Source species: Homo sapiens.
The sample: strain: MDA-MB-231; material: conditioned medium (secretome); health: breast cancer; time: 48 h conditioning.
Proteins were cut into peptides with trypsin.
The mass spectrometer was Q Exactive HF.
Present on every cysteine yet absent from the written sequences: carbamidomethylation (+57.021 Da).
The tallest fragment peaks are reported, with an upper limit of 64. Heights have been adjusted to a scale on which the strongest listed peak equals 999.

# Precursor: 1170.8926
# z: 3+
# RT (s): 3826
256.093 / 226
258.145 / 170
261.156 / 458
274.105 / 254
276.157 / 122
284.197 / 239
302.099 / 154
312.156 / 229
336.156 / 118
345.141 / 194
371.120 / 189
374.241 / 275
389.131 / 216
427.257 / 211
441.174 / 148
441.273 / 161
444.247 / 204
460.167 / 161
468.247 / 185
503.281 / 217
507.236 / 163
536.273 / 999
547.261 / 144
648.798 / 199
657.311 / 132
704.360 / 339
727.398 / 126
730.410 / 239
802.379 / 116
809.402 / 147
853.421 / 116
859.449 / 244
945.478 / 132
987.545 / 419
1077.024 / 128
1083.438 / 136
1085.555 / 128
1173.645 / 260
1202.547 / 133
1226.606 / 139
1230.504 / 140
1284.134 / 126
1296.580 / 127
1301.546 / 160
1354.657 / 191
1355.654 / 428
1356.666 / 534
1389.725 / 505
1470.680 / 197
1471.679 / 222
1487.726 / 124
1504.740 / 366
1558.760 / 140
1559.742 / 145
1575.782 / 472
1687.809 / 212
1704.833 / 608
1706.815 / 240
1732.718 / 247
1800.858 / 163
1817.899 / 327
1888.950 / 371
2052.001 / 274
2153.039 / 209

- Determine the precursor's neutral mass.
  3509.656 Da, which is the difference m/z − 1.00728 multiplied by 3.

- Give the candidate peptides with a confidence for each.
    VLASDADEGSNADITYAIEADSESVKENLEINK [almost certain]

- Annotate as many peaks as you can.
  256.093 int ASD-H2O; 258.145 int KE; 261.156 y2+; 274.105 int ASD; 284.197 b3+; 302.099 int DAD; 336.156 int TYA; 345.141 int ASDA; 374.241 y3+; 389.131 int SDAD; 444.247 int ESVK; 468.247 b5-H2O+; 503.281 y4+; 730.410 y6+; 859.449 y7+; 987.545 y8+; 1077.024 y19++; 1173.645 y10+; 1226.606 y22++; 1355.654 y25++; 1389.725 y12+; 1487.726 y13-NH3+; 1504.740 y13+; 1558.760 y14-NH3+; 1575.782 y14+; 1687.809 y15-NH3+; 1704.833 y15+; 1800.858 y16-NH3+; 1817.899 y16+; 1888.950 y17+; 2052.001 y18+; 2153.039 y19+
Probable second peptide in the scan: LVVDLTDIDPDVAYSSVPYEK (2+), giving 276.157 y2+; 427.257 b4+; 536.273 y4+; 809.402 y7+; 1354.657 y12+